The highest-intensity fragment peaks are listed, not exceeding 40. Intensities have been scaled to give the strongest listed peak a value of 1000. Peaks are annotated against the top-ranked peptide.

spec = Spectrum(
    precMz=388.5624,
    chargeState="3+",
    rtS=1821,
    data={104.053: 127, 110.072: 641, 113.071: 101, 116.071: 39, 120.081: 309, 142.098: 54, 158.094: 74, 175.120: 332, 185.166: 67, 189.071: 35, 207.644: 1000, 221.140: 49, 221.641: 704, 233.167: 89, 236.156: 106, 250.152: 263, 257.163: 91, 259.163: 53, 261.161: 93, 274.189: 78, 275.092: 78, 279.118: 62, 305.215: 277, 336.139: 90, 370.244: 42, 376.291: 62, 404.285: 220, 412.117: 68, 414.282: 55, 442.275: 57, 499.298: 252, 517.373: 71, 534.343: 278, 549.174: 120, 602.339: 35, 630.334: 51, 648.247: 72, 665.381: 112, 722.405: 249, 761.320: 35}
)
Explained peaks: immonium M = 104.053; immonium H = 110.072; immonium F = 120.081; y1-NH3 = 158.094; y1 = 175.120; int GM = 189.071; b1 2+ = 221.641; int FL-CO = 233.167; b2 2+ = 250.152; y2-NH3 = 257.163; y4-NH3 2+ = 259.163; int FL = 261.161; y2 = 274.189; int MF = 279.118; intact tag = 305.215; int GMF = 336.139; y3-NH3 = 370.244; a1 = 414.282; b1 = 442.275; b2 = 499.298; y4 = 534.343; a3 = 602.339; b3 = 630.334; y5 = 665.381; y6 = 722.405
ID: [+304.2071]-HGMFLVR, probability 98%
PTMs: a TMTpro tag on the N-terminus
Matched intensity: 67%
Bonds covered: 5 of 6
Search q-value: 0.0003

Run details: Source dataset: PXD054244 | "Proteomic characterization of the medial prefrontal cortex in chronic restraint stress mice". Origin (species): Mus musculus. Recorded for this sample: material: medial prefrontal cortex. Digestion protease: trypsin. The mass spectrometer was Orbitrap Fusion Lumos.